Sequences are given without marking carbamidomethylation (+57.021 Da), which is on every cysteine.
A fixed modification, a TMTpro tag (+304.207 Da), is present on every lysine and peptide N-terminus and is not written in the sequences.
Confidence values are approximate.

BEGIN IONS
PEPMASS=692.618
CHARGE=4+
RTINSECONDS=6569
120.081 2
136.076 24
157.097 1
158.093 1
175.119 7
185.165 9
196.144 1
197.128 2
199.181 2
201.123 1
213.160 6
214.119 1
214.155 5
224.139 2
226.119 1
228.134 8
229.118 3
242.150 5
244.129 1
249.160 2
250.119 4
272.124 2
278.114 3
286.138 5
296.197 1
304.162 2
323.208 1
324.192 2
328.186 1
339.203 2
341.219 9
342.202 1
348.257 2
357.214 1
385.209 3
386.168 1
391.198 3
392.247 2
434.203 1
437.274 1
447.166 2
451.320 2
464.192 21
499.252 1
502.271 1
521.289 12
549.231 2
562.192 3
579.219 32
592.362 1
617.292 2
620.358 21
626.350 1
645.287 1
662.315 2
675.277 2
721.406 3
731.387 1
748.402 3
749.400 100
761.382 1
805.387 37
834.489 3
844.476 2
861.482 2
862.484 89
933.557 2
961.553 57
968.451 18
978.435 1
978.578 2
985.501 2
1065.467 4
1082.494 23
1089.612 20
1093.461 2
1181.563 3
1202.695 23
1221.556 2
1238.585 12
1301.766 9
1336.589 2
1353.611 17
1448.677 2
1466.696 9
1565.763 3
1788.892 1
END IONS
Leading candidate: SEVELVQLVIDGVNYLIDCER
Certainty: very strong
Cleavages seen: 19 of 20
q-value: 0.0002
Source protein: Creatine kinase U-type, mitochondrial (Ckmt1, P25809)
Organism: Rattus norvegicus
Fragment annotation: [(749.400, "b4"), (862.484, "b5"), (961.553, "b6"), (805.387, "y6"), (579.219, "y4"), (136.076, "immonium Y"), (1082.494, "y8"), (1202.695, "b8"), (464.192, "y3"), (620.358, "b3"), (1089.612, "b7"), (968.451, "y7"), (1353.611, "y11"), (521.289, "b2"), (1238.585, "y10"), (1466.696, "y12"), (341.219, "internal LVQ"), (185.165, "internal LV-28"), (1301.766, "b9"), (228.134, "internal VQ"), (175.119, "y1"), (213.160, "internal LV"), (286.138, "internal IDG"), (242.150, "internal QL"), (214.155, "internal QL-28"), (250.119, "internal NY-28"), (1065.467, "y8-17"), (1565.763, "y13"), (834.489, "a5"), (385.209, "internal VIDG"), (721.406, "a4"), (278.114, "internal NY"), (1181.563, "y9"), (391.198, "internal NYL"), (229.118, "internal EV"), (562.192, "y4-17"), (272.124, "internal DGV"), (392.247, "b1"), (1336.589, "y11-17"), (447.166, "y3-17"), (324.192, "internal VEL-18"), (933.557, "a6"), (1448.677, "y12-18"), (304.162, "y2"), (675.277, "y5-17"), (844.476, "b5-18"), (1221.556, "y10-17"), (1788.892, "y15-18"), (592.362, "a3"), (201.123, "internal EV-28"), (731.387, "b4-18"), (342.202, "internal VEL"), (158.093, "y1-17"), (328.186, "internal VID"), (434.203, "internal GVNY"), (214.119, "internal VN"), (157.097, "internal GV"), (386.168, "internal DGVN")]

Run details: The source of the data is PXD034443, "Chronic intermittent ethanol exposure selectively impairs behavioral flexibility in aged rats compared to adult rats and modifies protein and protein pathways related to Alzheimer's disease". Taxonomy: Rattus norvegicus. Sample conditions: material: hippocampus; time: young adult (8 weeks old at start); tmt mix: ethanol gavage and water gavage rats; fraction: 9. Protein cleavage by trypsin. Instrument for these spectra: Q Exactive HF.